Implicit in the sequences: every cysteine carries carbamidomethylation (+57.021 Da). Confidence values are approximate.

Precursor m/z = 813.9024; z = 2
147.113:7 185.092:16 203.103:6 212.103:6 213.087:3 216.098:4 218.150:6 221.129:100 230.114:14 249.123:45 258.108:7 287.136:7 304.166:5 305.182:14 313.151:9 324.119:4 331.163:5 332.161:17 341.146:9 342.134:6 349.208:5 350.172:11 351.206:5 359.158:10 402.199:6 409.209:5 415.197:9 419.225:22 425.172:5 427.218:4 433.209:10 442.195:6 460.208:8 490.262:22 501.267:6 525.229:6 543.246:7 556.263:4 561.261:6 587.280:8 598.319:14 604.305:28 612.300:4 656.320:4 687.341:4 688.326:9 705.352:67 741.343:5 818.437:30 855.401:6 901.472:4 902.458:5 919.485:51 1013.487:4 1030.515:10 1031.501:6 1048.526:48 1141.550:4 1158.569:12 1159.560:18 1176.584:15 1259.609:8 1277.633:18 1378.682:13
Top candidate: TFTTQETITNANSAK
Match probability: 80%
Other contenders: TFTTQETLTNANSAK, probability 20%
Labelled peaks (first sequence):
147.113 7 y1
185.092 16 internal TT-H2O
203.103 6 internal TT
212.103 6 internal TQ-H2O
213.087 3 unknown
216.098 4 internal TN
218.150 6 y2
221.129 100 a2
230.114 14 internal TQ
249.123 45 b2
258.108 7 internal QE
287.136 7 internal TNA
304.166 5 unknown
305.182 14 y3
313.151 9 internal TTQ-H2O
324.119 4 unknown
331.163 5 internal TTQ
332.161 17 b3-H2O
341.146 9 internal TQE-H2O
342.134 6 unknown
349.208 5 unknown
350.172 11 b3
351.206 5 unknown
359.158 10 internal TQE
402.199 6 y4-NH3
409.209 5 unknown
415.197 9 unknown
419.225 22 y4
425.172 5 unknown
427.218 4 unknown
433.209 10 b4-H2O
442.195 6 unknown
460.208 8 unknown
490.262 22 y5
501.267 6 unknown
525.229 6 unknown
543.246 7 unknown
556.263 4 unknown
561.261 6 unknown
587.280 8 y6-NH3
598.319 14 unknown
604.305 28 y6
612.300 4 unknown
656.320 4 unknown
687.341 4 y7-H2O
688.326 9 y7-NH3
705.352 67 y7
741.343 5 unknown
818.437 30 y8
855.401 6 unknown
901.472 4 y9-H2O
902.458 5 y9-NH3
919.485 51 y9
1013.487 4 unknown
1030.515 10 y10-H2O
1031.501 6 y10-NH3
1048.526 48 y10
1141.550 4 unknown
1158.569 12 y11-H2O
1159.560 18 y11-NH3
1176.584 15 y11
1259.609 8 unknown
1277.633 18 y12
1378.682 13 y13

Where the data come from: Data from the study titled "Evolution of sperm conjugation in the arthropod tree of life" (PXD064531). Experimental condition: organism: Cuerna striata; material: spermatostyles (pooled from several males); extract: SDS-PAGE gel slice, in-gel tryptic digest; fraction: gel slice 2. The enzyme used for digestion was trypsin. The measurements were made on Orbitrap Fusion Lumos.